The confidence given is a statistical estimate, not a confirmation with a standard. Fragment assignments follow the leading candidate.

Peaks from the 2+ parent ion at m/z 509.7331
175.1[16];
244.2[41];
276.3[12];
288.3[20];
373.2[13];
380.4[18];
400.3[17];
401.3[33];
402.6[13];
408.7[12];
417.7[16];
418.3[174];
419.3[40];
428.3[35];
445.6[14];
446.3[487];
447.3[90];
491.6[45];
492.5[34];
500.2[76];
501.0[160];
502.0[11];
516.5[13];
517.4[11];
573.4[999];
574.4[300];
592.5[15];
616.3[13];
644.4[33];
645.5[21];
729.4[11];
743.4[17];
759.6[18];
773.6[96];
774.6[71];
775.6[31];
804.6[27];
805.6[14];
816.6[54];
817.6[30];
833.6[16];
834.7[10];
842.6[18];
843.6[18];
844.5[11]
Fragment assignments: 418.3 [a4]; 428.3 [b4-H2O]; 446.3 [b4]; 447.3 [b4 isotope]; 501.0 [p-H2O(2+)]; 573.4 [y5]; 574.4 [y5 isotope]; 816.6 [y7]; 817.6 [y7 isotope]
What it could be:
1. DSGWPAETR, probability 0.99
Molecular formula: C43H63N13O16 | Error: +0.1 ppm | Neutral mass: 1017.452 Da | Order taken from the database: D1-S2, G3-W4, P5-R9

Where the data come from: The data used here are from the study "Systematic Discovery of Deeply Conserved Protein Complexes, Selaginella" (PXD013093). The biological source of the sample is Selaginella moellendorffii. The protein sample was treated with trypsin for digestion. Data were collected on Orbitrap Fusion Lumos. Fragments were measured at unit resolution, so match them within 0.5 m/z.